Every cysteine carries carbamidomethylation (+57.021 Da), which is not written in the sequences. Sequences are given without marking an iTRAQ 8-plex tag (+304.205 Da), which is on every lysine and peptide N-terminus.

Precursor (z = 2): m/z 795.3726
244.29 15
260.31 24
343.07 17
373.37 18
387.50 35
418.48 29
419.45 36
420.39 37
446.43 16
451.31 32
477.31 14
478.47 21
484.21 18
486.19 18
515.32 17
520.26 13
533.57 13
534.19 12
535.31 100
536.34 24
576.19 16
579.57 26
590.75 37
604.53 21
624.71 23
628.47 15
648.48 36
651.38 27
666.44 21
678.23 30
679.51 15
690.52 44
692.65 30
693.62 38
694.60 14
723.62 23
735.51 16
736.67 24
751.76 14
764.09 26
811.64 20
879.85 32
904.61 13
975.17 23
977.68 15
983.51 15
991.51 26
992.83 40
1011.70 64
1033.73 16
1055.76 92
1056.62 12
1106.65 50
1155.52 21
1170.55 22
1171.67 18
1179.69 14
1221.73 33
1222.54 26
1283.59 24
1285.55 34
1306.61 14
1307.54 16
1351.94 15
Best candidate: DDLYAEQM(+15.99)ER
Probability correct: 0.98
Modified residues: oxidation on M8; Calculated monoisotopic mass: 1588.7346 Da; Precursor mass error: -2.5 ppm; Explained intensity: 29%; Bond coverage: 6 of 9; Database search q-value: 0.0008; Source protein: FACT complex subunit (Supt16h, D4A4J0); Residues whose order the peaks leave open: A5-E6, M8-R10
Annotated peaks: 535.31 b2; 1055.76 y8; 1011.70 b6; 420.39 b1; 648.48 b3; 451.31 y3; 579.57 y4; 536.34 b2 isotope; 1170.55 y9; 811.64 b4; 1171.67 y9 isotope; 1056.62 y8 isotope

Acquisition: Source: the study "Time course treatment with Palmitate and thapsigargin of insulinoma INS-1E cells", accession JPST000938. Species sampled: Rattus rattus. Conditions of this sample: material: INS-1E insulinoma cells; strain: INS-1E. The peptides come from proteins digested with trypsin. MS/MS on LTQ Orbitrap Velos, fragmentation by CID. Fragment m/z values are accurate only to about 0.5.